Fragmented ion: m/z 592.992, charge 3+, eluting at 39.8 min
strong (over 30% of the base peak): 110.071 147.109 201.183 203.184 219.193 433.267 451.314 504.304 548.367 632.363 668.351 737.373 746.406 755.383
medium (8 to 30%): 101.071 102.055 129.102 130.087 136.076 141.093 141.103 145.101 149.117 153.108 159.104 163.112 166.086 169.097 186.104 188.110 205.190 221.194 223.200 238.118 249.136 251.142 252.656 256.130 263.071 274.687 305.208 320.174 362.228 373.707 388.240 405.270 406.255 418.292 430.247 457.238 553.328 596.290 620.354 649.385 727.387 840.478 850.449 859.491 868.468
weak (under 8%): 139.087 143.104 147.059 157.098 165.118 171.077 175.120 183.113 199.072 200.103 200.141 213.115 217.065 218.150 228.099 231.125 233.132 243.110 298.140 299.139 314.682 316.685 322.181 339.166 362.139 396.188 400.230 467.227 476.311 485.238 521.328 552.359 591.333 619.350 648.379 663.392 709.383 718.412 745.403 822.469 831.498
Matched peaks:
- 548.37: y2
- 451.31: y1
- 755.38: b4
- 668.35: b3
- 737.37: b4-H2O
- 305.21: whole tag
- 274.69: y2^2+
- 868.47: b5
- 406.26: b1
- 850.45: b5-H2O
- 727.39: a4
- 553.33: b2
- 362.14: int VM(ox)D
- 663.39: y3
Rank 1: (itraq8)-TFDSIVM(ox)DPK(itraq8)
Match confidence: 0.99
Next best: none
Mods: an iTRAQ 8-plex tag on the N-terminus, oxidation on M7 and an iTRAQ 8-plex tag on K10
Chemical formula: C65[13C]14H129N17[15N]2O24S
Intensity explained: 28%
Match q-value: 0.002
Measured neutral mass: 1775.954 Da

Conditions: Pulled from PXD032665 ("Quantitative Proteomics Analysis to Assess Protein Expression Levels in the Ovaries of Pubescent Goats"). Source organism: Capra hircus. Sample details: strain: Anhui white goat; material: ovary; itraq mix: prepubertal and pubertal ovaries. The digest was prepared with trypsin. Which instrument? Q Exactive HF.